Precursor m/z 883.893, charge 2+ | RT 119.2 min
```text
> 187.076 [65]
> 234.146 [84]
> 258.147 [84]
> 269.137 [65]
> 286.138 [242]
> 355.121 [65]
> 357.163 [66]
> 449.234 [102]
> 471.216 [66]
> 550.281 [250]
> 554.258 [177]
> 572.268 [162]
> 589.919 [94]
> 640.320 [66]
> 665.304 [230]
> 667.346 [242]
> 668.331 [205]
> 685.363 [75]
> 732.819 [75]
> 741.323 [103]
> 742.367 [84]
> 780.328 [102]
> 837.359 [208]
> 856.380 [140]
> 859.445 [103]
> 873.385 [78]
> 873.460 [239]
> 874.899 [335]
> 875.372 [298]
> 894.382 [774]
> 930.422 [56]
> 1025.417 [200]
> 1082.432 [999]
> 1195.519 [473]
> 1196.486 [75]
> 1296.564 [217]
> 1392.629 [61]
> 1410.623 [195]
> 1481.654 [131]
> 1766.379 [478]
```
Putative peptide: DAVANTLGMGGDN(+0.98)TNTSK, probability 99%
Mods: deamidation on N13
Chemical formula: C69H115N21O31S
Observed mass: 1765.771 Da
Residues whose order the peaks leave open: D1-V3, N15-T16, S17-K18
Fragment assignments: y2 at 234.146, a3 at 258.147, b3 at 286.138, y4 at 449.234, b5 at 471.216, y5 at 550.281, b6-18 at 554.258, b6 at 572.268, y6 at 665.304, b7-18 at 667.346, b7-17 at 668.331, b7 at 685.363, y15-17^2 at 732.819, y15^2 at 741.323, b8 at 742.367, y7 at 780.328, y8 at 837.359, b9-17 at 856.380, parent-18^2 at 874.899, parent-17^2 at 875.372, y9 at 894.382, b10 at 930.422, y10 at 1025.417, y11 at 1082.432, y12 at 1195.519, y13 at 1296.564, y14-18 at 1392.629, y14 at 1410.623, y15 at 1481.654

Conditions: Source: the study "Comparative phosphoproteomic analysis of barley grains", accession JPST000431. Recorded for this sample: organism: Hordeum vulgare; material: seed embryo; extract: phosphopeptide enrichment (HAMMOC). Proteolysis: trypsin. Analysis was carried out on TripleTOF 5600.